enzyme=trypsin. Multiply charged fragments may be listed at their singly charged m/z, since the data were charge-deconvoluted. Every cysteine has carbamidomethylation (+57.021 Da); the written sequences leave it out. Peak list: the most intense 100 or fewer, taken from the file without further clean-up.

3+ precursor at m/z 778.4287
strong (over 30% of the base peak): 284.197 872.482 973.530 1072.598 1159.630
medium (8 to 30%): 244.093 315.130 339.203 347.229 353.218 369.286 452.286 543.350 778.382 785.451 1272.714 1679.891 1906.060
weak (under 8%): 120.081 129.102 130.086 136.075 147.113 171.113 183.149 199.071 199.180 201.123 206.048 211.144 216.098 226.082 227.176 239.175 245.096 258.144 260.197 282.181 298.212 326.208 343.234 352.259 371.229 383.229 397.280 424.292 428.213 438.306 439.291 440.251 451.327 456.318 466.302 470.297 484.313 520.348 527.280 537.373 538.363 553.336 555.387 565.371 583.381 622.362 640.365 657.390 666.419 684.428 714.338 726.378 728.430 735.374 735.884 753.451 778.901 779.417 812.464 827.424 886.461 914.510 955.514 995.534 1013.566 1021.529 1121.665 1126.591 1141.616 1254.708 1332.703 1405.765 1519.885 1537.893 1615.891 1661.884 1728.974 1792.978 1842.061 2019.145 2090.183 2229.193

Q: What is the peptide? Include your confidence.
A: {"NEAILLPIHGTM[Oxidation]IPFHVSTVK": 0.99}

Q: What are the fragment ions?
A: 120.08 -> imm(F); 129.10 -> y1-H2O; 130.09 -> y1-NH3; 147.11 -> y1; 216.10 -> a2; 226.08 -> b2-H2O; 244.09 -> b2; 245.10 -> b2 isotope; 298.21 -> internal AIL; 315.13 -> b3; 347.23 -> y3; 428.21 -> b4; 726.38 -> y13-H2O(2+); 914.51 -> y8; 1332.70 -> y12; 1405.77 -> y13-CH4SO; 1615.89 -> y15-CH4SO; 1661.88 -> y15-H2O; 1679.89 -> y15; 1728.97 -> y16-CH4SO; 1792.98 -> y16; 1842.06 -> y17-CH4SO; 1906.06 -> y17; 2019.15 -> y18; 2090.18 -> y19

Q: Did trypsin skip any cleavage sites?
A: No, none.

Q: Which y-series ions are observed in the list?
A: y1, y3, y8, y12, y15, y16, y17, y18 and y19.

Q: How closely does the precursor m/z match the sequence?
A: Using the theoretical m/z of 778.4277, one obtains an error of +1.3 ppm.